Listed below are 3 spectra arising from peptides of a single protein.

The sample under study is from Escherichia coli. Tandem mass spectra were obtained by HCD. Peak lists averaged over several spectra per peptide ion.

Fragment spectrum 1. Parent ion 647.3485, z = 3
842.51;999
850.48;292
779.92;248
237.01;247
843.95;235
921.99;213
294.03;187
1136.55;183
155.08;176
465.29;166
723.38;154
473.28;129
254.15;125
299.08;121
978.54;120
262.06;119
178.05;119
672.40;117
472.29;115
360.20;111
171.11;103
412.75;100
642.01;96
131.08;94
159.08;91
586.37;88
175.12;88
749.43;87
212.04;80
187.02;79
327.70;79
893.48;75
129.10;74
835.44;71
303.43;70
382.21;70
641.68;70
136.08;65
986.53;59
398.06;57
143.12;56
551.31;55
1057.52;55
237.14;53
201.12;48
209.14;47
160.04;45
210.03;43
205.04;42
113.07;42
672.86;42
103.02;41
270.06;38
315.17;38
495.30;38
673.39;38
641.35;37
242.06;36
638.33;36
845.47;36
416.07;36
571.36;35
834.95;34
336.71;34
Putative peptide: PGVQLTNEGDNRKGVSIR, probability 99%
What each peak is:
y14(2+) 779.92
y15(2+) 843.95
y17(2+) 921.99
b2 155.08
y8(2+) 465.29
y13(2+) 723.38
b3 254.15
p-17(3+) isotope 642.01
y1 175.12
y16(2+) 893.48
y15-17(2+) 835.44
b4 382.21
p-17(3+) 641.68
y10(2+) 551.31
y12(2+) 672.86
b5 495.30
p-18(3+) 641.35
y15-18(2+) 834.95

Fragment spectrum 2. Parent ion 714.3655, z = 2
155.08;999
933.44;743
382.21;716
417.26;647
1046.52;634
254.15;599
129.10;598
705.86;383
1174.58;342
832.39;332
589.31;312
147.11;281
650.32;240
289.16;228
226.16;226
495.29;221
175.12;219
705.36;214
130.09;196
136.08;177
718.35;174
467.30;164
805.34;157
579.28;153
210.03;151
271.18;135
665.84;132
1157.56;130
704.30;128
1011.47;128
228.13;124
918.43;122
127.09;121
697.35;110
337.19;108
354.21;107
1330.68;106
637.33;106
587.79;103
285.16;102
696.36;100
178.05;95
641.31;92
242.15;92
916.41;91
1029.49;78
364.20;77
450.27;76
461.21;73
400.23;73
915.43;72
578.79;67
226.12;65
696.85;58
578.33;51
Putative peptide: PGVQLTNEGDNRK, probability 99%
What each peak is:
b2 155.08
y8 933.44
b4 382.21
y3 417.26
y9 1046.52
b3 254.15
y1-18 129.10
p-17(2+) 705.86
y10 1174.58
y7 832.39
y5 589.31
y1 147.11
a3 226.16
b5 495.29
p-18(2+) 705.36
y1-17 130.09
y6 718.35
a5 467.30
y10-17(2+) 579.28
y12(2+) 665.84
y10-17 1157.56
b10 1011.47
int. VQ 228.13
a2 127.09
a4 354.21
y12 1330.68
y11(2+) 637.33
y10(2+) 587.79
int. GVQ 285.16
b12(2+) 641.31
int. QL 242.15
y8-17 916.41
y9-17 1029.49
b4-18 364.20
y3-17 400.23
y8-18 915.43
y10-18(2+) 578.79
b6-18 578.33

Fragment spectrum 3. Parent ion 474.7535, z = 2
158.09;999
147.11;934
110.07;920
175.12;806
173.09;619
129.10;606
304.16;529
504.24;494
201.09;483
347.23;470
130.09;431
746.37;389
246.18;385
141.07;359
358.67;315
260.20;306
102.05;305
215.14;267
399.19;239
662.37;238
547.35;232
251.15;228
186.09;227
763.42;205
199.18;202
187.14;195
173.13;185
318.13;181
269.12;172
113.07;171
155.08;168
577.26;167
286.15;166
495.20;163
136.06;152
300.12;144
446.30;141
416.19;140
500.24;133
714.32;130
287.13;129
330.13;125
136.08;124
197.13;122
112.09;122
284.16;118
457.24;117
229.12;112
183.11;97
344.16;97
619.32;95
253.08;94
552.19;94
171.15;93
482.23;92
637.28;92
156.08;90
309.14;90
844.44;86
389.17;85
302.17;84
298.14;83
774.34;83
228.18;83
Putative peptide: NATDTVTVK, probability 99%
What each peak is:
a2 158.09
y1 147.11
y1-18 129.10
y3 347.23
y1-17 130.09
y2 246.18
y4-17(2+) 215.14
y6 662.37
y5 547.35
b2 186.09
y7 763.42
int. TDT 318.13
b3-18 269.12
int. TDT-18 300.12
y4 446.30
b3 287.13
int. TVT-18 284.16
int. ATDT 389.17
int. TVT 302.17

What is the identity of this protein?
Colicin I receptor (cirA, P17315).

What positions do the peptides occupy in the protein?
PGVQLTNEGDNRK (75-87), PGVQLTNEGDNRKGVSIR (75-92), NATDTVTVK (403-411).

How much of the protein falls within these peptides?
covered=27; length=663 residues; coverage=4%